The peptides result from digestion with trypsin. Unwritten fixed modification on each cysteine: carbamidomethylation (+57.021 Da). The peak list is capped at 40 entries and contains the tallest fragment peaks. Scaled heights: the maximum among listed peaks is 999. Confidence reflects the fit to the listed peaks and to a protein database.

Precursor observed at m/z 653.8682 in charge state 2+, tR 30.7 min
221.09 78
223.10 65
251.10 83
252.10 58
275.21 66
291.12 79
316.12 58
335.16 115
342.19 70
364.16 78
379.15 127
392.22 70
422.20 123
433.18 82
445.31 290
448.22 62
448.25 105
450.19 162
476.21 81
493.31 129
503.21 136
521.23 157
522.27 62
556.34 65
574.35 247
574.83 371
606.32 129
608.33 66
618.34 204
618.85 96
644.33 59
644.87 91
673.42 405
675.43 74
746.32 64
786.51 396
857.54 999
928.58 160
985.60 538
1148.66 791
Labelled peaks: y2 +KK (275.21), y4 +LG (445.31), y5 +E (574.35), y6 +V (673.42), y7 +L (786.51), y8 +A (857.54), y9 +A (928.58), y10 +G (985.60), y10++ (493.31), y11 +Y (1148.66), y11++ (574.83), y12++ +S (618.34), b4 (379.15), b5 +A (450.19), b6 +A (521.23), y5-H2O (556.34), b6-H2O (503.21), a5 (422.20), parent-H2O++ (644.87), internal-SY-CO (223.10), internal-SY (251.10)
Assignment: ASYGAALVELGKK, probability 0.99
Modified residues: none
Molecular formula: C59H99N15O18
Theoretical neutral mass: 1305.7293 Da
Precursor error: -5.7 ppm
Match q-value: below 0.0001
Neutral mass: 1305.722 Da
Order not fixed by the main ion series: L10-G11